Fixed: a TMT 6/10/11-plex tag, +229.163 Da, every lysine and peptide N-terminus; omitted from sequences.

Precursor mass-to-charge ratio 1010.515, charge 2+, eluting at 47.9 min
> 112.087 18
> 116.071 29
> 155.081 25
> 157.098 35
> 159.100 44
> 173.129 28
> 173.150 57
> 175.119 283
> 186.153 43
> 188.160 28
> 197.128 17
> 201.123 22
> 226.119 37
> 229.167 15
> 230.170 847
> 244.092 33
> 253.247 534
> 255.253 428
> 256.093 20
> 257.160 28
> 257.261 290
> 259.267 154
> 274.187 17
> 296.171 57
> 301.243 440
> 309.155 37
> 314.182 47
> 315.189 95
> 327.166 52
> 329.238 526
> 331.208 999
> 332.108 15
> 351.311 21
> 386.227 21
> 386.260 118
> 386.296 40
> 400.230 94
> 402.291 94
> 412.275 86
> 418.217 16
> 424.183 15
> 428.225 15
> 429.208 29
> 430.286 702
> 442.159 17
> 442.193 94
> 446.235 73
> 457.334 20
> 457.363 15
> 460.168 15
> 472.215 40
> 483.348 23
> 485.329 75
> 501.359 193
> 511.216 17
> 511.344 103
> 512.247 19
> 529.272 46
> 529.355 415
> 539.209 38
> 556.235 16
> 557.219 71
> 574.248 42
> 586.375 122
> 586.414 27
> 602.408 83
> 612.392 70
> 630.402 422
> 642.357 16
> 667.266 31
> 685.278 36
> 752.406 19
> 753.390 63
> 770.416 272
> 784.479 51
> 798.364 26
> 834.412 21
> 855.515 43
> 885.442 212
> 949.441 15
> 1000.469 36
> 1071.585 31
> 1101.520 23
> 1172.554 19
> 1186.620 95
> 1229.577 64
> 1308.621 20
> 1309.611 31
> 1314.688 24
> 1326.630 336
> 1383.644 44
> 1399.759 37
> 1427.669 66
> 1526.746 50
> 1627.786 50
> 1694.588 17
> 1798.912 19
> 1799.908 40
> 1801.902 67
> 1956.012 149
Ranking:
* VTVTPGATDDQIM[Oxidation]DGVR - 99%
PTMs: oxidation on M13 | Monoisotopic mass: 2019.0146 Da | Cleavages seen: 12 of 16
Peak annotations:
mz,ion
112.087,imm(R-NH3)
155.081,int. PG
157.098,int. GV
173.129,int. TV-CO
175.119,y1
201.123,int. TV
226.119,int. PGA
230.170,whole tag
244.092,int. DQ
257.160,y2-NH3
274.187,y2
301.243,a1
314.182,y3-NH3
327.166,int. TPGA
329.238,b1
331.208,y3
332.108,int. TDD
402.291,a2
412.275,b2-H2O
428.225,y4-H2O
429.208,y4-NH3
430.286,b2
442.193,int. PGATD
446.235,y4
460.168,int. TDDQ
501.359,a3
511.344,b3-H2O
529.272,y5-CH4SO
529.355,b3
557.219,int. PGATDD
602.408,a4
612.392,b4-H2O
630.402,b4
642.357,y6-CH4SO
770.416,y7-CH4SO
784.479,b6
834.412,y7
855.515,b7
885.442,y8-CH4SO
949.441,y8
1000.469,y9-CH4SO
1071.585,b9
1101.520,y10-CH4SO
1172.554,y11-CH4SO
1186.620,b10
1229.577,y12-CH4SO
1326.630,y13-CH4SO
1427.669,y14-CH4SO
1526.746,y15-CH4SO
1627.786,y16-CH4SO

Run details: The analysed material came from Lathyrus oleraceus subsp. oleraceus. Sample conditions: material: seed protein isolate. enzyme=trypsin. Spectrometer: Q Exactive.